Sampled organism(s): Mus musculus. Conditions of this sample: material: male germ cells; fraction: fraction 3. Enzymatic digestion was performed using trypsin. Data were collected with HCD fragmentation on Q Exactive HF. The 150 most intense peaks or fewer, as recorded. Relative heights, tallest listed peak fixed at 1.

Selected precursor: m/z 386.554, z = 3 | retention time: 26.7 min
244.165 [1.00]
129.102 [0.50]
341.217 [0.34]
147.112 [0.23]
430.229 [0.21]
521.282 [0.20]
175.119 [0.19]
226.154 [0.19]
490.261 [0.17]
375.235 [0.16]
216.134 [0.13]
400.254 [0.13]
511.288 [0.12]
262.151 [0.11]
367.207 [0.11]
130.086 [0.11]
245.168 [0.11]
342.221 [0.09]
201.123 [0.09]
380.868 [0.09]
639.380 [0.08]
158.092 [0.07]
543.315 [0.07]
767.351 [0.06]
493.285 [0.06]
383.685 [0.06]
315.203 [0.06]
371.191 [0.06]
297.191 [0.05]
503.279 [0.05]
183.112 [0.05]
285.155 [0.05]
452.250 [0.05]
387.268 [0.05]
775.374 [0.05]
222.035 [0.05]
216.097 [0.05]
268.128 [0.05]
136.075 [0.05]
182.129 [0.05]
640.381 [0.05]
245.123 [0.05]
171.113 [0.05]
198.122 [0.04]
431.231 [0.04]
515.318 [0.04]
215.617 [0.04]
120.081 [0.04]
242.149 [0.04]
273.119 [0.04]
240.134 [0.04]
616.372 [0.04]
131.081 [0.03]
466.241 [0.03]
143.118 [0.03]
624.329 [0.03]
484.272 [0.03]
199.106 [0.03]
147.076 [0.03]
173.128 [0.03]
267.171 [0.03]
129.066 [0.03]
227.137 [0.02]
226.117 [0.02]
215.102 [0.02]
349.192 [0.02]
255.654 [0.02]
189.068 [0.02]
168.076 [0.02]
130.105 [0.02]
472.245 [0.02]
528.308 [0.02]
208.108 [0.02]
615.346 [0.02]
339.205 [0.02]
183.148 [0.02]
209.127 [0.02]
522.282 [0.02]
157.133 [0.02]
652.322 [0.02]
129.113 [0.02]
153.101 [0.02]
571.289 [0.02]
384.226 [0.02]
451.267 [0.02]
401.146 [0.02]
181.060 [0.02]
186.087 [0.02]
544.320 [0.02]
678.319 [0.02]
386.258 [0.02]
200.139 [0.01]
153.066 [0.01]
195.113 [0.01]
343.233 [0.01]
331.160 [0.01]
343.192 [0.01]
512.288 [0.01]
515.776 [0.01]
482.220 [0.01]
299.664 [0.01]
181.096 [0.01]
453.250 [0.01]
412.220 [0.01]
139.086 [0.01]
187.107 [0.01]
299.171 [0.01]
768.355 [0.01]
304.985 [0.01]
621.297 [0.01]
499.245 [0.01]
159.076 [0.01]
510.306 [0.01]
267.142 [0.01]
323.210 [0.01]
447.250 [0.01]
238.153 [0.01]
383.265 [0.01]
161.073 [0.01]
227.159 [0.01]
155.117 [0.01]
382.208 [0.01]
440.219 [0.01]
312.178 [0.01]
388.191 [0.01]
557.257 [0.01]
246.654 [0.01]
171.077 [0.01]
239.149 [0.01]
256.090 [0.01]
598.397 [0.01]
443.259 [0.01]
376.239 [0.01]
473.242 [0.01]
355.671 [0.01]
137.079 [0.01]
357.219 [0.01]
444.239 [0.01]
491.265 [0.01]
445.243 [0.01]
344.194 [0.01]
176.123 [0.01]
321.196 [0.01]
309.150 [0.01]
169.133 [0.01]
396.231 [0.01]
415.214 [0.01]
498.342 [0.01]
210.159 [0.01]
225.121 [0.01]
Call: SKVDISQGVPK
Confidence: 99%
Formula: C50H88N14O17 | Calculated monoisotopic mass: 1156.6452 Da | Matched intensity: 47% | Backbone bonds with an ion: 9 of 10 | Source protein: 60S ribosomal export protein NMD3 (Nmd3, Q99L48) | Organism: Mus musculus | Measured neutral mass: 1156.640 Da | Order taken from the database: S1-K2
Peak annotations:
129.102 → y1-H2O
130.086 → y1-NH3
130.105 → y1-H2O 13C
147.112 → y1
198.122 → b2-H2O
199.106 → b2-NH3
215.617 → b4 2+
216.134 → b2
226.154 → y2-H2O
227.137 → y2-NH3
227.159 → y2-H2O 13C
244.165 → y2
245.168 → y2 13C
273.119 → int SQG
285.155 → int QGV
297.191 → b3-H2O
299.171 → y6-H2O 2+
299.664 → y6-NH3 2+
315.203 → b3
343.233 → y3
371.191 → b7-NH3 2+
382.208 → int QGVP
400.254 → y4
412.220 → b4-H2O
415.214 → int VDIS
430.229 → b4
431.231 → b4 13C
511.288 → y5-NH3
512.288 → y5-NH3 13C
515.318 → a5
528.308 → y5
543.315 → b5
544.320 → b5 13C
615.346 → y6
Likely also present: QVRPGMDLSR (3+, m/z 386.87): y1 175.119, y2 262.151, y3 375.235, y4 490.261, y5 621.297, y6 678.319, y7 775.374